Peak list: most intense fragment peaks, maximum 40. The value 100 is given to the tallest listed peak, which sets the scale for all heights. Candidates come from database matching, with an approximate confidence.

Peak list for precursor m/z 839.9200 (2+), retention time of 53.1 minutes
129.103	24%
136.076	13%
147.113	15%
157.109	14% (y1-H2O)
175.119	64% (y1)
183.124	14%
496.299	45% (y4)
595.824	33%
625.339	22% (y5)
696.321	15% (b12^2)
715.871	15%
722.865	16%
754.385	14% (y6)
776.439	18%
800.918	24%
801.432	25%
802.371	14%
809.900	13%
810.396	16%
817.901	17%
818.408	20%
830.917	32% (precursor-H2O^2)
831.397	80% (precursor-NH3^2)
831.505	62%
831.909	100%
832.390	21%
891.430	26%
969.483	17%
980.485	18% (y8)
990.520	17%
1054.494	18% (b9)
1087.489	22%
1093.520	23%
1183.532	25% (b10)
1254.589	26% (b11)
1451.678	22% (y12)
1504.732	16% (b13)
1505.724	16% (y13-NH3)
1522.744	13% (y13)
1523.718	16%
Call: RAPTWSPEEEAHLR
Assignment confidence: 0.99
Calculated mass: 1677.8223 Da
Mass error: +1.9 ppm
Intensity explained: 43%
Source protein: Protein timeless homolog (TIMELESS, Q9UNS1)
Location: 818-831
Organism: Homo sapiens
Measured neutral mass: 1677.825 Da

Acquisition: The sample analysed here came from Homo sapiens. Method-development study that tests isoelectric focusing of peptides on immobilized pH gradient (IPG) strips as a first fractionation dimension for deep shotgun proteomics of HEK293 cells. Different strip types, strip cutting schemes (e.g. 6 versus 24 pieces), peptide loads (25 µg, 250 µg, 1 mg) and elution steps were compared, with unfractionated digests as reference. Digest: trypsin. Peptides were fragmented with HCD.